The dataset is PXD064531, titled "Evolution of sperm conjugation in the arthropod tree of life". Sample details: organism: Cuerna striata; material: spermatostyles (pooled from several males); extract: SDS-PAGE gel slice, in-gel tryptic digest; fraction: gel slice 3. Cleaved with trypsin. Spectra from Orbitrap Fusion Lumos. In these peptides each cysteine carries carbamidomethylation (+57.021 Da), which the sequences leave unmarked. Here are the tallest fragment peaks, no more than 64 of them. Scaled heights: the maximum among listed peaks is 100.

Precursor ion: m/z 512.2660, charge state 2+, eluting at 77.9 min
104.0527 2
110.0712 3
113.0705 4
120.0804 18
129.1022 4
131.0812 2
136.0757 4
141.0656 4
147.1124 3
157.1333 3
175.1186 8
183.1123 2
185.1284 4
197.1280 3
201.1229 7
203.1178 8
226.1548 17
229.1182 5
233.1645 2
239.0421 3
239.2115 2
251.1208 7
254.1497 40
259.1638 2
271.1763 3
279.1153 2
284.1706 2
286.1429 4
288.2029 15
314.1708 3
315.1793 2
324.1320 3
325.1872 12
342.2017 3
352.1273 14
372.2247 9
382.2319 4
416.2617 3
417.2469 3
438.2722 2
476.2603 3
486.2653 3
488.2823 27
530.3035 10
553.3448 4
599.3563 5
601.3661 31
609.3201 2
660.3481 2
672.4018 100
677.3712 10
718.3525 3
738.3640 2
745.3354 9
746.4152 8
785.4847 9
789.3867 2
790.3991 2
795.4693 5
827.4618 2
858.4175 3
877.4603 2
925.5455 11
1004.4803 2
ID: S(ph)AIAIAELR (0.99)
Calculated mass: 1022.5162 Da | Cleavages seen: 7 of 8 | Residues the ladder does not order: S1-A2
Explained peaks: 141.0656: b2-H3PO4 | 157.1333: int AI-CO | 175.1186: y1 | 185.1284: int AI | 239.0421: b2 | 254.1497: b3-H3PO4 | 271.1763: y2-NH3 | 288.2029: y2 | 314.1708: int IAE | 324.1320: a3 | 325.1872: b4-H3PO4 | 352.1273: b3 | 417.2469: y3 | 438.2722: b5-H3PO4 | 488.2823: y4 | 601.3661: y5 | 672.4018: y6 | 785.4847: y7